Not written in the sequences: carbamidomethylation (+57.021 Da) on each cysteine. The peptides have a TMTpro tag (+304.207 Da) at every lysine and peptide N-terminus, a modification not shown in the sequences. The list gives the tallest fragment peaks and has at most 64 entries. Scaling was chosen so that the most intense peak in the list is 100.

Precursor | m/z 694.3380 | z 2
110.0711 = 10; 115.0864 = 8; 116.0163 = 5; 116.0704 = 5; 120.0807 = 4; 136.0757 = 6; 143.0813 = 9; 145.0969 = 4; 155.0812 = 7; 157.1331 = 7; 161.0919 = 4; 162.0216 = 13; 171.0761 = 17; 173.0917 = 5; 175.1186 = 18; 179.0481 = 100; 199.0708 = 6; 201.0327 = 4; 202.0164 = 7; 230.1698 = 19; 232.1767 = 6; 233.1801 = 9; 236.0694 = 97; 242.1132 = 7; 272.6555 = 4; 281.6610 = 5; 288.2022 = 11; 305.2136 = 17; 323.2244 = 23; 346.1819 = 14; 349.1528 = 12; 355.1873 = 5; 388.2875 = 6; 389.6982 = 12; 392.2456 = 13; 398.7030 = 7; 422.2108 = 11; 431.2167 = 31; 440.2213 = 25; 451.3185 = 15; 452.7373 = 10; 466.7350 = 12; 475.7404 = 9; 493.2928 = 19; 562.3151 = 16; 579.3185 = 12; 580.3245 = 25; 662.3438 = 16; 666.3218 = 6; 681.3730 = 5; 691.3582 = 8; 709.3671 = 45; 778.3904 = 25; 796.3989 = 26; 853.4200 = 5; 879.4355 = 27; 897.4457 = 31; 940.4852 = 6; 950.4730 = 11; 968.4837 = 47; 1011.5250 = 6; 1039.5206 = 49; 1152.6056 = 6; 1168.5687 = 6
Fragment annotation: 179.0481 (y1), 236.0694 (y2), 1039.5206 (b8), 968.4837 (b7), 709.3671 (b4), 897.4457 (b6), 879.4355 (b6-H2O), 796.3989 (b5), 580.3245 (b3), 778.3904 (b5-H2O), 493.2928 (b2), 305.2136 (intact tag), 562.3151 (b3-H2O), 392.2456 (b1), 349.1528 (y3), 950.4730 (b7-H2O), 143.0813 (int(AA)), 691.3582 (b4-H2O), 115.0864 (int(AA-CO)), 155.0812 (int(TA-H2O)), 1152.6056 (b9), 940.4852 (a7), 1011.5250 (a8), 681.3730 (a4), 173.0917 (int(TA)), 145.0969 (int(TA-CO))
Possible peptides:
* STSESTAALGC, 0.99
Mods: only the fixed ones
Theoretical neutral mass: 1386.6621 Da
Precursor mass error: -0.5 ppm
Cleavages seen: 10 of 10
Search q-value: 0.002
Neutral mass: 1386.661 Da
Termini: one end was not made by the enzyme

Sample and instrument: Species sampled: Homo sapiens. The digest was prepared with trypsin. Spectra from Orbitrap Exploris 480, fragmentation method HCD.